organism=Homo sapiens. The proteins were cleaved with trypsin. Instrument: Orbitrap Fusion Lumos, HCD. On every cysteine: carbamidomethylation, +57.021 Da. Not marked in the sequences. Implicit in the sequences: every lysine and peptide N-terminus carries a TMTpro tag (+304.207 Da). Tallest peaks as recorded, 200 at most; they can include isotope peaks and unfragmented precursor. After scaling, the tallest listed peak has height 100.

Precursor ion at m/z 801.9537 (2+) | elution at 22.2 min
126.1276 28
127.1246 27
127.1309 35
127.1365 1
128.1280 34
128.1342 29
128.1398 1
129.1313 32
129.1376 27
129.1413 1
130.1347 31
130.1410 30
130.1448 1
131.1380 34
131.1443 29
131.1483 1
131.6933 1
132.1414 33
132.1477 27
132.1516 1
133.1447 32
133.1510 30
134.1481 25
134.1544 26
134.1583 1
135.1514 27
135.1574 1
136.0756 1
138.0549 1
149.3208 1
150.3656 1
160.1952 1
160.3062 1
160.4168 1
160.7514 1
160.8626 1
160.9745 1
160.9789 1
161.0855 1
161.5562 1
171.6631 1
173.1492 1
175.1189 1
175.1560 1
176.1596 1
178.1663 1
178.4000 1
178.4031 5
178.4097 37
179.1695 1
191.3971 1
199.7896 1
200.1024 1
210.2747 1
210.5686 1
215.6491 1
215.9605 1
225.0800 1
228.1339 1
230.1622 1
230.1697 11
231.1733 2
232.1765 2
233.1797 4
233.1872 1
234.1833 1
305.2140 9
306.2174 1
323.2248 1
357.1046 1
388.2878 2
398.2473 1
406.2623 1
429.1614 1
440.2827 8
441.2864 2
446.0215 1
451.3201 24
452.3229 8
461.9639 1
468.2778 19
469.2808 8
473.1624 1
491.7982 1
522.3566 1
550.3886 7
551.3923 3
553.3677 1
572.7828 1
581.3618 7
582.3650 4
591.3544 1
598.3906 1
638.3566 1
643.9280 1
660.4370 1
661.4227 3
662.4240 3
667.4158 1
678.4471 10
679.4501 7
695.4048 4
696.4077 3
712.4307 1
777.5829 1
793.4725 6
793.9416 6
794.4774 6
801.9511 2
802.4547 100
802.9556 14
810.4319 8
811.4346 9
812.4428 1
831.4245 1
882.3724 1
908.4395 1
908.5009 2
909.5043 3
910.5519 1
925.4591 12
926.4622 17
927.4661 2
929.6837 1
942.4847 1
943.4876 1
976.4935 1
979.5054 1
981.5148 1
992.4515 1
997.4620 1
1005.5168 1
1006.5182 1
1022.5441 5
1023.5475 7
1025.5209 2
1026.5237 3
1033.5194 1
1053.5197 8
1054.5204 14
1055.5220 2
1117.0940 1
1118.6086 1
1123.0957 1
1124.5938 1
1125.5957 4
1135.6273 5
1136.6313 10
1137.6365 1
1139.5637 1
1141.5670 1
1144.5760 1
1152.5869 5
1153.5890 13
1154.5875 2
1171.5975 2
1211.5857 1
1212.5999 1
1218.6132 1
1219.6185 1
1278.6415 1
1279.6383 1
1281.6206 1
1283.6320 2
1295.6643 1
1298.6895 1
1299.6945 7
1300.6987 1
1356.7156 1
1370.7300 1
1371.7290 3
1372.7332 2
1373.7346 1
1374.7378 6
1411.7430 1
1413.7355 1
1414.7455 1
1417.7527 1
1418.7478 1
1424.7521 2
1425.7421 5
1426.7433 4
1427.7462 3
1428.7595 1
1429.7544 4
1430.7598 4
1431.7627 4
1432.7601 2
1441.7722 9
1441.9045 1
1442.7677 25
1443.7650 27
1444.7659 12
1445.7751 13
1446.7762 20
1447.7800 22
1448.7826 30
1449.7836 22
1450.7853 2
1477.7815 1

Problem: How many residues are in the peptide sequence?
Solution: The peptide is 8 residues long.

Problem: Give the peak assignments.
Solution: 126.13 is reporter ion | 127.12 is reporter ion | 127.13 is reporter ion | 127.14 is reporter ion | 128.13 is reporter ion | 128.13 is reporter ion | 128.14 is reporter ion | 129.13 is reporter ion | 129.14 is reporter ion | 129.14 is reporter ion | 130.13 is reporter ion | 130.14 is reporter ion | 130.14 is reporter ion | 131.14 is reporter ion | 131.14 is reporter ion | 131.15 is reporter ion | 132.14 is reporter ion | 132.15 is reporter ion | 132.15 is reporter ion | 133.14 is reporter ion | 133.15 is reporter ion | 134.15 is reporter ion | 134.15 is reporter ion | 134.16 is reporter ion | 135.15 is reporter ion | 135.16 is reporter ion | 136.08 is Y immonium | 305.21 is intact tag | 306.22 is intact tag isotope | 440.28 is a1+ | 441.29 is a1+ isotope | 451.32 is y1+ | 452.32 is y1+ isotope | 468.28 is b1+ | 469.28 is b1+ isotope | 473.16 is internal-NDDQ | 550.39 is y2+ | 551.39 is y2+ isotope | 553.37 is a2+ | 581.36 is b2+ | 582.37 is b2+ isotope | 660.44 is y3-H2O+ | 661.42 is y3-NH3+ | 662.42 is y3-NH3+ isotope | 667.42 is a3+ | 678.45 is y3+ | 679.45 is y3+ isotope | 695.40 is b3+ | 696.41 is b3+ isotope | 793.47 is y4+ | 794.48 is y4+ isotope | 801.95 is p++ | 810.43 is b4+ | 908.44 is b5-NH3+ | 908.50 is y5+ | 925.46 is b5+ | 1005.52 is y6-NH3+ | 1022.54 is y6+ | 1025.52 is a6+ | 1053.52 is b6+ | 1118.61 is y7-NH3+ | 1124.59 is a7+ | 1135.63 is y7+ | 1152.59 is b7+

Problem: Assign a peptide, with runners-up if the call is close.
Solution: YLNDDQVK (confidence 99%)

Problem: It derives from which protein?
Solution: Splicing factor U2AF 65 kDa subunit (U2AF2, P26368), residues 269 to 276.

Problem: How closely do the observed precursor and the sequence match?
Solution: The theoretical m/z is 801.9528, which gives an error of +1.1 ppm.

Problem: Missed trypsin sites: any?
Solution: Zero.

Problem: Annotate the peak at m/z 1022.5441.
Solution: The peak at m/z 1022.5441 is y6+: the last 6 residues (NDDQVK), charge 1+.